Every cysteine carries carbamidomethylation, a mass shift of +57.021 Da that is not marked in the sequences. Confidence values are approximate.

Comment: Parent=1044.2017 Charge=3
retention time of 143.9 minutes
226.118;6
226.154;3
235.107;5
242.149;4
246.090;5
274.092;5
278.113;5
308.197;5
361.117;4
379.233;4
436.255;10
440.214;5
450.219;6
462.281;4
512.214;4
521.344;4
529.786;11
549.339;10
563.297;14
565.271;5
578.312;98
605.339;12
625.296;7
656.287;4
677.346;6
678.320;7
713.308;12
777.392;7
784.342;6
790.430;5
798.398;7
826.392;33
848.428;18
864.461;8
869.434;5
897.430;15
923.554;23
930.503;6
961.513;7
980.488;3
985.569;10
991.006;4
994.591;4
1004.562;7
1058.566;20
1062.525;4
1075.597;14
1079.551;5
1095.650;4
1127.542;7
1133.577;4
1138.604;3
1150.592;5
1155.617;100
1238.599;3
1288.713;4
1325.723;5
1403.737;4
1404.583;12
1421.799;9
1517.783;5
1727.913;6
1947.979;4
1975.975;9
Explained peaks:
m/z 563.297: y(5)
m/z 678.320: y(6) +D
m/z 777.392: y(7) +V
m/z 848.428: y(8) +A
m/z 961.513: y(9) +I
m/z 1058.566: y(10) +P
m/z 529.786: y(10)(2+)
m/z 1155.617: y(11) +P
m/z 578.312: y(11)(2+)
m/z 1325.723: y(13) +GI
m/z 991.006: y(19)(2+)
m/z 235.107: b(2) +AY
m/z 512.214: b(4) +YN
m/z 625.296: b(5) +L
m/z 980.488: b(8) +LNQ
m/z 1079.551: b(9) +V
m/z 1150.592: b(10) +A
m/z 1975.975: b(18)
m/z 869.434: y(17)-H2O(2+)
m/z 1062.525: b(9)-NH3
m/z 1947.979: a(18)
m/z 226.154: internal PK
m/z 278.113: internal YN
m/z 308.197: internal IPP
m/z 379.233: internal PPIA
m/z 656.287: internal PKGDEE
Candidate sequences:
  AYYNLLNQVAPKGDEEGIPPIAVDMSGLR (prob. 99%)
Theoretical neutral mass: 3129.5805 Da
Bonds covered: 14 of 28
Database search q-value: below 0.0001
From protein: Lymphocyte cytosolic protein 1 (L-plastin) (LCP1, A0A671TQQ4)
Taxon: Sparus aurata
Neutral mass: 3129.583 Da
Probable second peptide in the scan: NMDPLNDNVATLLNLSTDK (2+), giving b(2) 246.090, b(3) 361.117, y(4) 450.219, y(6) 677.346, y(7) 790.430, y(9) 1004.562, y(10) 1075.597, y(12) 1288.713, y(13) 1403.737, y(14) 1517.783, y(16) 1727.913

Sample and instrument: Sampled organism(s): Sparus aurata. Conditions of this sample: material: skin mucus; treatment: hypoxia. Enzyme used for proteolysis: trypsin. Spectra were acquired on Q Exactive.